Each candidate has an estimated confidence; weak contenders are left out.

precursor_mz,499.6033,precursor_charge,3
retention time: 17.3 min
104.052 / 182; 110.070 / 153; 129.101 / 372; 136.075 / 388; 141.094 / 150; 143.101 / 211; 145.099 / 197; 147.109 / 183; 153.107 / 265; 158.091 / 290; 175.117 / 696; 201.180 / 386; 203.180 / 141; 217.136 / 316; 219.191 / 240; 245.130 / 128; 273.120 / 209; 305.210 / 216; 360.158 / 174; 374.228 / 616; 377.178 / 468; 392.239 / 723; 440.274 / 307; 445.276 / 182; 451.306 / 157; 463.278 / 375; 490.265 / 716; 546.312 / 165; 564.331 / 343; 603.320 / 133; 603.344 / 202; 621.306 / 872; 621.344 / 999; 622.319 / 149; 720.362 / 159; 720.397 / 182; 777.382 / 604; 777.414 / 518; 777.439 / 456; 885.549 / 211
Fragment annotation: y1 +R at 175.117, y3 +SD at 377.178, y4 +L at 490.265, y5 +M at 621.306, y6 +V at 720.362, y7 +G at 777.382, b1 +(itraq8)-S at 392.239, b2 +A at 463.278, b3 +T at 564.331, b4 +G at 621.344, b6 +VG at 777.439, y1-17 at 158.091, y2-17 at 273.120, y3-17 at 360.158, b2-18 at 445.276, b3-18 at 546.312, b4-18 at 603.344, ML-28 internal at 217.136, ML internal at 245.130, immonium M at 104.052, whole tag at 305.210
Call: (itraq8)-SATGVGVMLSDR, very strong
Formula: C55[13C]7H109N18[15N]O21S; Calculated mass: 1495.7971 Da; Precursor error: -6.0 ppm; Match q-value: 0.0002; Measured neutral mass: 1495.788 Da; Order not fixed by the main ion series: S10-D11

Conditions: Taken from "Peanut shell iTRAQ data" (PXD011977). The biological source of the sample is Arachis hypogaea. The digestion used trypsin. Instrument: TripleTOF 5600.